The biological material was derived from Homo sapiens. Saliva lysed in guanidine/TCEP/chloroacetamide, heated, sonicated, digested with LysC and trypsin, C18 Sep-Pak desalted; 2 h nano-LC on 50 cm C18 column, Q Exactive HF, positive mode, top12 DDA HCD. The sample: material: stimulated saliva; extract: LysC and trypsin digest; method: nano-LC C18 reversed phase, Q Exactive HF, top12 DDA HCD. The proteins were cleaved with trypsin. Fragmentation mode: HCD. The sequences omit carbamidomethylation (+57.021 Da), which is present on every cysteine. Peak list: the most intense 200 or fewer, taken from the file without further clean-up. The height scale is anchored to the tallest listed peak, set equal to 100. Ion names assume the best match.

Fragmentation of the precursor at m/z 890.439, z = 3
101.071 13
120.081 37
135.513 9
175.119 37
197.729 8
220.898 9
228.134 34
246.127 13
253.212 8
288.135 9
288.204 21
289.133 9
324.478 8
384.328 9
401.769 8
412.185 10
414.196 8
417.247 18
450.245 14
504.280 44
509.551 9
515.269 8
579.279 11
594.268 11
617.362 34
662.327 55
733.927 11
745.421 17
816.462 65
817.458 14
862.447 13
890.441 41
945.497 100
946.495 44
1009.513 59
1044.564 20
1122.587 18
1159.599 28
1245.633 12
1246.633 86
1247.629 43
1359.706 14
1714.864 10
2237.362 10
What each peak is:
* 175.119 = y1 +R
* 288.204 = y2 +I
* 417.247 = y3 +E
* 504.280 = y4 +S
* 617.362 = y5 +L
* 745.421 = y6 +Q
* 816.462 = y7 +A
* 945.497 = y8 +E
* 1044.564 = y9 +V
* 1159.599 = y10 +N(+0.98)
* 1246.633 = y11 +S
* 1359.706 = y12 +I
* 579.279 = b5
* 890.441 = p^3
* 515.269 = int(QCLI)
* 101.071 = imm(Q)
* 817.458 = y7 M+1
* 946.495 = y8 M+1
* 1247.629 = y11 M+1
Suggested sequence: YSSQLAQMQCLISN(+0.98)VEAQLSEIR, probability 99%
Elemental formula: C112H185N31O40S2 | Calculated monoisotopic mass: 2668.2837 Da | Matched intensity: 62% | Cleavages seen: 13 of 22 | Protein match: Keratin, type I cuticular Ha6 (KRT36, O76013) | Position in protein: 344-366 | Species: Homo sapiens | Measured neutral mass: 2668.295 Da | Order not fixed by the main ion series: Y1-L5, A6-L11